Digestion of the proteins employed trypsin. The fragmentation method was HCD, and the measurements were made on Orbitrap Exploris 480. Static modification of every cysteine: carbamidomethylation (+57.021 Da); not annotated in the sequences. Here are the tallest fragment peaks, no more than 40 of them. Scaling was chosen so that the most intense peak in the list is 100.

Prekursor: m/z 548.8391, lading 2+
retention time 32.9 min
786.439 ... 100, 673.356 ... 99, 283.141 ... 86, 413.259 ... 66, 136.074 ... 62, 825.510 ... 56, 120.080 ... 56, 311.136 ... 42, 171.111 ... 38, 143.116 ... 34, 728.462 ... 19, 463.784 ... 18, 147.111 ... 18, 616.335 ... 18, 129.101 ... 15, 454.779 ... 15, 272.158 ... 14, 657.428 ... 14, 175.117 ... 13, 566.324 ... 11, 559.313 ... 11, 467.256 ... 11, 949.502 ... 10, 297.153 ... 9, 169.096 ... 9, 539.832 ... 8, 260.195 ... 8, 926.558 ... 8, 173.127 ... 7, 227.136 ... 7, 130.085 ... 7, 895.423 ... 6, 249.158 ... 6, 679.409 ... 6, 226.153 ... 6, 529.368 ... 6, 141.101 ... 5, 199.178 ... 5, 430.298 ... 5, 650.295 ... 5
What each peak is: y1+ +K 147.111 | y2+ +L 260.195 | y4+ +AV 430.298 | y5+ +V 529.368 | y6+ +Q 657.428 | y7+ +A 728.462 | y8+ +P 825.510 | y8++ 413.259 | y9+ +T 926.558 | y9++ 463.784 | b2+ +GL 171.111 | b3+ +T 272.158 | y1-H2O+ 129.101 | y1-NH3+ 130.085 | y9-H2O++ 454.779 | a2+ 143.116 | p-H2O++ 539.832 | internal PAQ 297.153 | internal PAQVA 467.256 | internal PAQVAV 566.324
Peptide matches:
#1 GLTPAQVAVLK (99%)
Mods: none
Monoisotopic mass: 1095.6652 Da
Precursor error: -1.4 ppm
Share of listed intensity explained: 41%
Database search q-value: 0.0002